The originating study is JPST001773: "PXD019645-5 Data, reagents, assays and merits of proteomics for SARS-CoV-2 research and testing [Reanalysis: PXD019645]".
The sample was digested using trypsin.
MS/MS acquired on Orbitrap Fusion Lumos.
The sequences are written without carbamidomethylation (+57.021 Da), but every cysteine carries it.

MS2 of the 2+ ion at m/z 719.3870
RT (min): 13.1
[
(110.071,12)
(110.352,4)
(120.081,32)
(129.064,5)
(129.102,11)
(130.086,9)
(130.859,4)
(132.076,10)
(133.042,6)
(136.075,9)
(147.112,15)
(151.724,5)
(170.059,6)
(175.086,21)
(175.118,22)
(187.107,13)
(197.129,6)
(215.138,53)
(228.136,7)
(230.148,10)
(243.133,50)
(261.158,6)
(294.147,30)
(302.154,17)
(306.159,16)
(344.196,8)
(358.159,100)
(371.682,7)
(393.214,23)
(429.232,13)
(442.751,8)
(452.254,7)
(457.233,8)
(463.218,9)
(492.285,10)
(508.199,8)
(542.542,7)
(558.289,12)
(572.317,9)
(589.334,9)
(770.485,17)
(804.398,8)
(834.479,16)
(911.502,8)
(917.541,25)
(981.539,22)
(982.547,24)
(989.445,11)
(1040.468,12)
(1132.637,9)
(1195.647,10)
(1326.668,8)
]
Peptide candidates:
1. IEDVFTLQVVM[Oxidation]K (prob. 99%)
PTMs: oxidation on M11 | Elemental formula: C65H108N14O20S | Calculated mass: 1436.7585 Da | Precursor error: +0.7 ppm | Intensity explained: 61% | Bonds covered: 8 of 11 | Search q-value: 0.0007
Matched peaks: immonium F 120.08, y1-H2O 129.10, y1-NH3 130.09, y1 147.11, a2 215.14, QV internal 228.14, y2-CH4SO 230.15, b2 243.13, y2 294.15, b3 358.16, y3 393.21, a4 429.23, b4 457.23, DVFT internal 463.22, y4 492.29, y7 834.48, y8-CH4SO 917.54, y8 981.54, y8+i 982.55, y10 1195.65